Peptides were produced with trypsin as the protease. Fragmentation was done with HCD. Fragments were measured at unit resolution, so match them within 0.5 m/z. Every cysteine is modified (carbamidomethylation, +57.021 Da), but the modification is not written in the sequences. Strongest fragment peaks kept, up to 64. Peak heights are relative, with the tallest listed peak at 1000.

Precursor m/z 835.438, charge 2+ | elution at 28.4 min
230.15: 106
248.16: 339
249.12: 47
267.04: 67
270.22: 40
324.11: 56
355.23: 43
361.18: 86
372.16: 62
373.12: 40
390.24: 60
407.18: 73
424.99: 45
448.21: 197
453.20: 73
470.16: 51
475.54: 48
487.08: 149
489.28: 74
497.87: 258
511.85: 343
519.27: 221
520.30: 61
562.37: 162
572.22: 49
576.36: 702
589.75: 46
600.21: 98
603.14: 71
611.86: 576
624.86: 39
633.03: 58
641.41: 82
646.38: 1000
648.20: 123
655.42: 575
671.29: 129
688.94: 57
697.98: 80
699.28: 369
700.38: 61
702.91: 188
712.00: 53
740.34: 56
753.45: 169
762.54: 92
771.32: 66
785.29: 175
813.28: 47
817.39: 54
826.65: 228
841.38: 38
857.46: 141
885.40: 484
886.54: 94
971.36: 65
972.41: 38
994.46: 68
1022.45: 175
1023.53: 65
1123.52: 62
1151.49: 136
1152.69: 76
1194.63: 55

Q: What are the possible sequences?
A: TNRDIVWHEASITK (prob. 99%)

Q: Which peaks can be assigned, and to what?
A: 576.36 is b9^2, 611.86 is b10^2, 655.42 is b11^2, 885.40 is b7, 699.28 is b6, 511.85 is b8^2, 248.16 is y2, 826.65 is parent-H2O^2, 519.27 is y5, 448.21 is y4, 1022.45 is b8, 785.29 is y7, 487.08 is b4, 1151.49 is b9, 671.29 is a6, 648.20 is y6, 230.15 is y2-H2O, 600.21 is b5, 886.54 is b7+i, 762.54 is b13^2, 361.18 is y3, 1152.69 is b9+i, 994.46 is a8, 1023.53 is b8+i, 971.36 is y8, 1123.52 is a9, 372.16 is b3, 520.30 is y5+i, 700.38 is b6+i, 1194.63 is a10, 470.16 is b4-NH3, 572.22 is a5, 355.23 is b3-NH3, 972.41 is y8+i